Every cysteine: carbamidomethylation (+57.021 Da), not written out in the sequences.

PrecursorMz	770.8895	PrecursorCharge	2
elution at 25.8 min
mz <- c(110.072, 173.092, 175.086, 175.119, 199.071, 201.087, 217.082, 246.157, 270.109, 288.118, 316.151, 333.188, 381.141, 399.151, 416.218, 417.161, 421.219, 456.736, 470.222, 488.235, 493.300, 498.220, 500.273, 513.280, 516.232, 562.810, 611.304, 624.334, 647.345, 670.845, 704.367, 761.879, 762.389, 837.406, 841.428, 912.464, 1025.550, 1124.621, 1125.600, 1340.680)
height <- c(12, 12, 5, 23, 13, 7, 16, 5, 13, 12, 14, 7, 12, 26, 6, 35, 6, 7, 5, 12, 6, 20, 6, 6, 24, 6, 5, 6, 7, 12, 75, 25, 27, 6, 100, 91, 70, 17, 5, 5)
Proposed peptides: {"EASEVLAHGNSISAR": 0.99}
Modified residues: none
Monoisotopic mass: 1539.7641 Da
Precursor mass error: +0.2 ppm
Matched intensity: 93%
From protein: HemY domain protein (Pden_1995, A1B3J3)
Species: Paracoccus denitrificans
Fragment assignments: 110.072 -> Imm-H, 173.092 -> a2, 175.119 -> y1, 199.071 -> int(SE-18), 201.087 -> b2, 217.082 -> int(SE), 246.157 -> y2, 270.109 -> b3-18, 288.118 -> b3, 316.151 -> int(SEV), 333.188 -> y3, 399.151 -> b4-18, 417.161 -> b4, 421.219 -> y8^2, 456.736 -> y9^2, 488.235 -> a5, 498.220 -> b5-18, 513.280 -> y10^2, 516.232 -> b5, 562.810 -> y11^2, 611.304 -> b6-18, 647.345 -> y6, 670.845 -> y13^2, 704.367 -> y7, 761.879 -> parent-18^2, 762.389 -> parent-17^2, 837.406 -> b8, 841.428 -> y8, 912.464 -> y9, 1025.550 -> y10, 1124.621 -> y11, 1340.680 -> y13

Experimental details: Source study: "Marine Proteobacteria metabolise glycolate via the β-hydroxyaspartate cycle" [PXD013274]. organism=Paracoccus denitrificans PD1222. The sample: strain: PD1222; material: cells; time: mid-exponential phase; extract: SDS lysate, tryptic peptides (SP3). The proteins underwent trypsin digestion. Spectrometer: Q Exactive.